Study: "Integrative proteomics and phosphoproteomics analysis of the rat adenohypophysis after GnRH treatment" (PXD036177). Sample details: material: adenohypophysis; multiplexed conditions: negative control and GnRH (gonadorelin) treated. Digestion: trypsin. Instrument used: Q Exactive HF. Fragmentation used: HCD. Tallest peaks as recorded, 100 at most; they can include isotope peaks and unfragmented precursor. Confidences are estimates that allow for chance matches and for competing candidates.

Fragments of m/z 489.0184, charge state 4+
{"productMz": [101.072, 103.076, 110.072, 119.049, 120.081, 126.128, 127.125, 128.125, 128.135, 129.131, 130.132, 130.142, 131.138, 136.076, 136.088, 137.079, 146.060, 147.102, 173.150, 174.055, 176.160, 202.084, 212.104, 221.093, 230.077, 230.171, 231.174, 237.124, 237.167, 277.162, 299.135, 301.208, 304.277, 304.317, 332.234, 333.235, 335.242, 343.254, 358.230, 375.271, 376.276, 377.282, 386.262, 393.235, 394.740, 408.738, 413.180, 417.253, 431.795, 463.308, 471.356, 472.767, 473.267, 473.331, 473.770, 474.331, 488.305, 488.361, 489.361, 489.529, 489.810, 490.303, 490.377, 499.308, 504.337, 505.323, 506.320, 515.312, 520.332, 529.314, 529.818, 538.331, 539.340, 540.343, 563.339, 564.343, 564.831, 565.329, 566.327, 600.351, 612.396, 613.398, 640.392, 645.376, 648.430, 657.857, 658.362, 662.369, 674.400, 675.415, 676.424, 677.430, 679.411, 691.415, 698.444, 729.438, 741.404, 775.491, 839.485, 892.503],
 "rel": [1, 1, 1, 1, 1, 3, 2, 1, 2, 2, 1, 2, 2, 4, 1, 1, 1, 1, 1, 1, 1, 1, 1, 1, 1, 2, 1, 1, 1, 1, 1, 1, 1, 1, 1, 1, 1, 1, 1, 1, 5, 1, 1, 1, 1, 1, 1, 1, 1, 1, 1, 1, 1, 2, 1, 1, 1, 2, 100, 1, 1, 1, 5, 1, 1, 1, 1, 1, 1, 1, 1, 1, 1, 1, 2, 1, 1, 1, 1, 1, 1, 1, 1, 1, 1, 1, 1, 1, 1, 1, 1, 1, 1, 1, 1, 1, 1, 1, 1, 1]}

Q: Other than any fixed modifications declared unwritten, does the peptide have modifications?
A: Yes. On the peptide: a TMT 6/10/11-plex tag on the N-terminus and a TMT 6/10/11-plex tag on K13.

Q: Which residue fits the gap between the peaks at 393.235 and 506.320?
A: The gap comes to 113.085. The residue that fits is leucine or isoleucine (L/I), residue mass 113.084.

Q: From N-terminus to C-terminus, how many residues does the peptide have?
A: 13 residues in total.

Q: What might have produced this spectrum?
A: [+229.1629]-YLGLYNDPNSNPK[+229.1629] [99%]

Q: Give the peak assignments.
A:
126.128: reporter
127.125: reporter
128.125: reporter
128.135: reporter
129.131: reporter
130.132: reporter
130.142: reporter
131.138: reporter
136.076: imm. Y
137.079: imm. Y isotope
202.084: internal NS
212.104: internal PN
230.077: internal ND
230.171: intact tag
231.174: intact tag isotope
237.167: y2++
299.135: internal PNS
376.276: y1+
377.282: y1+ isotope
393.235: b1+
413.180: internal PNSN
473.331: y2+
474.331: y2+ isotope
506.320: b2+
563.339: b3+
564.343: b3+ isotope
648.430: a4+
674.400: y4+
676.424: b4+
677.430: b4+ isotope
839.485: b5+